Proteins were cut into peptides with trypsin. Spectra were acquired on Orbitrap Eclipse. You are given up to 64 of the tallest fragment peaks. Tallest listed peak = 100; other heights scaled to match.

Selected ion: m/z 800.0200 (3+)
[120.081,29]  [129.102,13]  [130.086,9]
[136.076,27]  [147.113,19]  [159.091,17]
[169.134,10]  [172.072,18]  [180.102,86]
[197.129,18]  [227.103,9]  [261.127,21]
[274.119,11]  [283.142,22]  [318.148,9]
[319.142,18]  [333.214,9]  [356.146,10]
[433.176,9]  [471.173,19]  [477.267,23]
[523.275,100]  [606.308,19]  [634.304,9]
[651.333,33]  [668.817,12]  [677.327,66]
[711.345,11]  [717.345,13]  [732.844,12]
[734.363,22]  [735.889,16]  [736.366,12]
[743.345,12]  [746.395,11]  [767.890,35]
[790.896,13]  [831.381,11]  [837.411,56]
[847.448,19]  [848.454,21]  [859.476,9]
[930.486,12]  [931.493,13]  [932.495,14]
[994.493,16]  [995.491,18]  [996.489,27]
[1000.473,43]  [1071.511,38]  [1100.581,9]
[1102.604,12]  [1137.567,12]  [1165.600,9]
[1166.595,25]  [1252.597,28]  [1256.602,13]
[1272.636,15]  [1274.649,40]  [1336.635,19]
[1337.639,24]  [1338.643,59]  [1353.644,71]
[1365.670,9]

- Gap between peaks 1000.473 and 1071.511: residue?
  Difference 71.038, in line with alanine (A) (residue mass 71.037).

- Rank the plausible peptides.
  GNFYM[Oxidation]TWEPGQAYWQPHNR
Reliability: 99%
Other candidates: none found

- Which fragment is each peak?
  120.081: immonium F; 136.076: immonium Y; 159.091: immonium W; 172.072: b_2; 227.103: int(EP); 283.142: int(PGQ); 319.142: b_3; 523.275: y_4; 634.304: y_5-NH3; 651.333: y_5; 668.817: y_11-NH3(2+); 677.327: y_11(2+); 732.844: y_12-H2O(2+); 837.411: y_6; 1000.473: y_7; 1071.511: y_8; 1256.602: y_10; 1353.644: y_11

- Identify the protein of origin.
  Photosynthesis system II assembly factor Ycf48/Hcf136-like domain-containing protein (KIW84_074030, A0A9D4ZY36, Pisum sativum), residues 258 to 276.

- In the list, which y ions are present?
  y4, y5, y6, y7, y8, y10 and y11.